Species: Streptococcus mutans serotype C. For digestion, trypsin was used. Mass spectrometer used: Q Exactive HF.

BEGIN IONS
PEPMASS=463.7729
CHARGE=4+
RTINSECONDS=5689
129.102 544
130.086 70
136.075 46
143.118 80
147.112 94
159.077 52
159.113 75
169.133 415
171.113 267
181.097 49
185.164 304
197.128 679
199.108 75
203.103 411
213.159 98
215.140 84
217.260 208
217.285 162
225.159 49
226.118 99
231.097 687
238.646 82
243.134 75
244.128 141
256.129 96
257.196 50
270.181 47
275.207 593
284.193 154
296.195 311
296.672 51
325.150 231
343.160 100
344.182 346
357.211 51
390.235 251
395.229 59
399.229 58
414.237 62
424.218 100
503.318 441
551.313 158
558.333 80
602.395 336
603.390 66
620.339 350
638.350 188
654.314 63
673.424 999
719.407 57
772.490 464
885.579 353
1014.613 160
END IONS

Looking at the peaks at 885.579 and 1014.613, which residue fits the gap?
The residue matching the gap of 129.034 is glutamate (E), residue mass 129.043.

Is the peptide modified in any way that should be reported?
No.

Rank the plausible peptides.
- VPVPTGSVTELVAVLDKK: 98%

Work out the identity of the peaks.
[(673.424, "y6"), (231.097, "internal-TE"), (197.128, "b2"), (275.207, "y2"), (129.102, "y1-H2O"), (772.490, "y7"), (503.318, "y4"), (169.133, "a2"), (203.103, "internal-TE-CO"), (885.579, "y8"), (620.339, "b7-H2O"), (344.182, "internal-TEL"), (296.195, "b3"), (185.164, "internal-LV-CO"), (171.113, "internal-VA"), (390.235, "y3"), (638.350, "b7"), (1014.613, "y9"), (551.313, "b6"), (244.128, "internal-DK"), (343.160, "internal-PTGS"), (213.159, "internal-LV"), (256.129, "internal-PTG"), (147.112, "y1"), (215.140, "internal-EL-CO"), (558.333, "y10²⁺"), (143.118, "internal-VA-CO"), (243.134, "internal-EL"), (199.108, "internal-PT"), (130.086, "y1-NH3"), (395.229, "internal-PVPT"), (719.407, "b8-H2O"), (159.077, "internal-TG"), (357.211, "internal-LDK"), (257.196, "y2-H2O"), (181.097, "internal-PT-H2O"), (270.181, "internal-VAV")]

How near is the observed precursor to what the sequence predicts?
The calculated m/z is 463.7752, so the error is -5.0 ppm.

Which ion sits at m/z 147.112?
m/z 147.112 is due to y1, that is, the last residue (K), charge 1+.

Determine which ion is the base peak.
It is y6 at m/z 673.424: the last 6 residues (AVLDKK), charge 1+.

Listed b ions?
b2, b3, b6 and b7.